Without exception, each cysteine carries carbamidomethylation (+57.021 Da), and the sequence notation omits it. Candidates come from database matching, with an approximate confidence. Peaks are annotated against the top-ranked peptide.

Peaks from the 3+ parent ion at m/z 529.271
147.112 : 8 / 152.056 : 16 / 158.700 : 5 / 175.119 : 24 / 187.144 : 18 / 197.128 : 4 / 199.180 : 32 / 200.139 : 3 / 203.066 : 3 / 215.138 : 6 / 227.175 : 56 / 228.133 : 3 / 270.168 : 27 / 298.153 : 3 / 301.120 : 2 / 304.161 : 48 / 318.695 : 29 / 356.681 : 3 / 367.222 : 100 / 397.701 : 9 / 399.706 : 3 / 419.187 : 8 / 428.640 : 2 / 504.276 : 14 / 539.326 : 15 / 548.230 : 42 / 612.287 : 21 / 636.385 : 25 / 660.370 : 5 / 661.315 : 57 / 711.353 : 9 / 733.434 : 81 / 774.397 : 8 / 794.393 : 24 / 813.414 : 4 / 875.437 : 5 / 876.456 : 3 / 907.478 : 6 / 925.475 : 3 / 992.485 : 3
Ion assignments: 175.119 y1 +R; 304.161 y2 +E; 419.187 y3 +D; 548.230 y4 +E; 661.315 y5 +L; 774.397 y6 +L; 875.437 y7 +T; 612.287 b7; 711.353 b8 +V; 794.393 b9-H2O; 397.701 b9-H2O(2+); 907.478 b10-H2O
Leading candidate: FGAHGAAVTLLEDER
Match confidence: 0.99
Lower-ranked matches: none
Theoretical neutral mass: 1584.7896 Da
Intensity explained: 35%
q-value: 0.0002

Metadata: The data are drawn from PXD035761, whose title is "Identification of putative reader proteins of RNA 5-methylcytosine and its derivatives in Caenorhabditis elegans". The sample originates from Caenorhabditis elegans. Experimental condition: material: whole worm lysate, RNA bait pulldown; time: gravid adult; medium: NGM plates with E. coli HB101. Proteins were proteolysed with trypsin. Source instrument: Q Exactive. Charge deconvolution was applied to those fragments whose charge was readable.